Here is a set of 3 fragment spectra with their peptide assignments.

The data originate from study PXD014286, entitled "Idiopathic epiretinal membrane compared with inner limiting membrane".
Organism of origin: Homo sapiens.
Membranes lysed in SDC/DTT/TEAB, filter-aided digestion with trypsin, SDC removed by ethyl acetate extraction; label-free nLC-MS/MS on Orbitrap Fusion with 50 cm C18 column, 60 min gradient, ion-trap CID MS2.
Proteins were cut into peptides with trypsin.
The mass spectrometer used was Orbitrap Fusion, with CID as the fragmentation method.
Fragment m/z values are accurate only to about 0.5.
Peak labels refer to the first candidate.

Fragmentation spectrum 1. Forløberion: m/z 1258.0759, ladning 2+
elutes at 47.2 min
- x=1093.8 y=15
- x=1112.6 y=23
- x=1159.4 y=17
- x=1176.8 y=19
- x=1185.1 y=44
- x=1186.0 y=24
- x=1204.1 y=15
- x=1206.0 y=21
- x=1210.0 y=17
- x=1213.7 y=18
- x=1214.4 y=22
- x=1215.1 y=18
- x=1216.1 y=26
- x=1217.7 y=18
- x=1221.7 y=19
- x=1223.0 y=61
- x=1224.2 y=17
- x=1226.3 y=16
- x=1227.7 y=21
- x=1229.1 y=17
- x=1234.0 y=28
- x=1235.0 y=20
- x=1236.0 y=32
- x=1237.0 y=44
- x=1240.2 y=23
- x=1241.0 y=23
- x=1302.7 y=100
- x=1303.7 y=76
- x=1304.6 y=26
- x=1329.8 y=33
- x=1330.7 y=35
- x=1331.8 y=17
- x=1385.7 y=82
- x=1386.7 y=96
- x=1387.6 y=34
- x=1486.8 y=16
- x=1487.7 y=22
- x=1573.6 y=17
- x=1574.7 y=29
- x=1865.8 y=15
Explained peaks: b(9)-H2O at 1112.6, y(10) at 1159.4, b(10) at 1227.7, y(12) at 1385.7, y(13) at 1486.8, y(14) at 1573.6
Best candidate: NDYSYWLSTPEPMPMSMQPLK - probable
Share of listed intensity explained: 15%
Bond coverage: 5 of 20
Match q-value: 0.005
Protein match: Collagen alpha-5(IV) chain (COL4A5, P29400)
Position in protein: 1533-1553
Measured neutral mass: 2514.137 Da

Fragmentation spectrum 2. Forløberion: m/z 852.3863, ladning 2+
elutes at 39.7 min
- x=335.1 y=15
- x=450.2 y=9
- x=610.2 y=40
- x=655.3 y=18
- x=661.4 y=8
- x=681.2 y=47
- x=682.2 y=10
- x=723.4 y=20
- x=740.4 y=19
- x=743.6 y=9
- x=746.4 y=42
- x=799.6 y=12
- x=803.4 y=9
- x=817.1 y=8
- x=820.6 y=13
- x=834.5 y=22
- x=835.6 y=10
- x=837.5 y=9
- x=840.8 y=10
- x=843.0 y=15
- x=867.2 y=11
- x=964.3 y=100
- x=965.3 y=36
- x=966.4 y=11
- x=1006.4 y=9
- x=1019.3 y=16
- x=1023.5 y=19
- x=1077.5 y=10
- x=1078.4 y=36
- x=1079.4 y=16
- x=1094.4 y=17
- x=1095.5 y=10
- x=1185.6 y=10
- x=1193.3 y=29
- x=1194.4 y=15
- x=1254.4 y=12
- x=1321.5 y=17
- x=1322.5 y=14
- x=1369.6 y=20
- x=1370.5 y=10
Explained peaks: y(2) at 335.1, y(3) at 450.2, y(4) at 610.2, y(10)^2 at 661.4, y(5) at 681.2, y(5) M+1 at 682.2, b(7)-NH3 at 723.4, b(7) at 740.4, y(12)^2 at 746.4, b(8) at 837.5, y(6) at 867.2, y(7) at 964.3, y(7) M+1 at 965.3, b(9)-NH3 at 1006.4, b(9) at 1023.5, b(10)-NH3 at 1077.5, y(8) at 1078.4, y(8) M+1 at 1079.4, b(10) at 1094.4, b(10) M+1 at 1095.5, y(9) at 1193.3, y(9) M+1 at 1194.4, b(11) at 1254.4, y(10) at 1321.5, y(10) M+1 at 1322.5, b(12) at 1369.6, b(12) M+1 at 1370.5
Best candidate: VLGLQDNPWAC(+57.02)DC(+57.02)R - confident
Share of listed intensity explained: 79%
Bond coverage: 10 of 13
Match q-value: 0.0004
Protein match: Leucine-rich repeat, immunoglobulin-like domain and transmembrane domain-containing protein 1 (LRIT1, Q9P2V4)
Position in protein: 195-208
Measured neutral mass: 1702.758 Da

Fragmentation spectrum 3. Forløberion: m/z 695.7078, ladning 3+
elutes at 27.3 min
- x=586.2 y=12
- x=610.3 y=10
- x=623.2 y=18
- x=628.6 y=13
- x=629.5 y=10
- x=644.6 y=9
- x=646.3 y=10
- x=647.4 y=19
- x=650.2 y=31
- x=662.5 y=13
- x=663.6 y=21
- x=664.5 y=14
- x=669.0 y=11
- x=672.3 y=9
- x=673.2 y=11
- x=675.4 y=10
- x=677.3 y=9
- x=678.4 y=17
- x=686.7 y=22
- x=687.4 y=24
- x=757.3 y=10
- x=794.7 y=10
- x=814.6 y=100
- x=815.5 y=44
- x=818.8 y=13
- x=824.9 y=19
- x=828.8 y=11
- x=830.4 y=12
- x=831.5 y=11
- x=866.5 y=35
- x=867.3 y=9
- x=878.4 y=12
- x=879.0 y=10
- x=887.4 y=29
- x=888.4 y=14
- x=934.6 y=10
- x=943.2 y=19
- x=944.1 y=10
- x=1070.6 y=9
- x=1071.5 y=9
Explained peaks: b(11)^2 at 628.6, b(6)-H2O at 650.2, y(14)^2 at 814.6, y(7) at 830.4, y(8) at 887.4, y(8) M+1 at 888.4, y(16)^2 at 943.2, b(9) at 1070.6
Best candidate: SLEKPLEC(+57.02)IKGEEGIQVR - probable
Share of listed intensity explained: 33%
Bond coverage: 5 of 17
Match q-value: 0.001
Protein match: Thrombospondin type-1 domain-containing protein 7A (THSD7A, Q9UPZ6)
Position in protein: 139-156
Measured neutral mass: 2084.102 Da